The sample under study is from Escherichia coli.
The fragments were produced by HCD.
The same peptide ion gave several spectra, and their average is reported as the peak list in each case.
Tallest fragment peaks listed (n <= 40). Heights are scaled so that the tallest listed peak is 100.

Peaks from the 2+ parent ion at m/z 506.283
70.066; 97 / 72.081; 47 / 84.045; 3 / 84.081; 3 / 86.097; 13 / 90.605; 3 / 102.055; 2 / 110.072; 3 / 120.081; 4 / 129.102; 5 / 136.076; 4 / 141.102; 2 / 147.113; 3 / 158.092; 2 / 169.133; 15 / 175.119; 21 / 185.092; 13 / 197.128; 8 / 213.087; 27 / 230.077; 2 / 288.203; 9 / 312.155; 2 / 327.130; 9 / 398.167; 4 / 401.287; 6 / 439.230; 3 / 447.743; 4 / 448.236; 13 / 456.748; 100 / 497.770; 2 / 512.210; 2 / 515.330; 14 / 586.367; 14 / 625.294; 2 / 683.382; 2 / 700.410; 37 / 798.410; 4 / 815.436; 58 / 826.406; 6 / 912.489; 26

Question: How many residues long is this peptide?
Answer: Length: 9 residues.

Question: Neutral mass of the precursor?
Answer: Applying (m/z − 1.00728) × 2 yields 1010.551 Da.

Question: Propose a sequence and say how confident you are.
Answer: VPDNANIIR
ID confidence: confident, 99%

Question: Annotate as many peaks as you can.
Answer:
m/z 175.119: y1
m/z 288.203: y2
m/z 401.287: y3
m/z 515.330: y4
m/z 586.367: y5
m/z 700.410: y6
m/z 815.436: y7
m/z 912.489: y8
m/z 456.748: y8(2+)
m/z 197.128: b2
m/z 312.155: b3
m/z 158.092: y1-NH3
m/z 683.382: y6-NH3
m/z 798.410: y7-NH3
m/z 447.743: y8-H2O(2+)
m/z 448.236: y8-NH3(2+)
m/z 169.133: a2
m/z 497.770: precursor-NH3(2+)
m/z 185.092: PD-CO internal
m/z 213.087: PD internal
m/z 230.077: DN internal
m/z 327.130: PDN internal
m/z 398.167: PDNA internal
m/z 512.210: PDNAN internal
m/z 625.294: PDNANI internal
m/z 70.066: immonium P
m/z 72.081: immonium V
m/z 86.097: immonium L/I

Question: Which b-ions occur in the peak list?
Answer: b2 and b3.

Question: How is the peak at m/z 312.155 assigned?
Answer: m/z 312.155, ion b3, the first 3 residues (VPD), charge 1+.

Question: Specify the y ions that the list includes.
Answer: y1, y2, y3, y4, y5, y6, y7 and y8.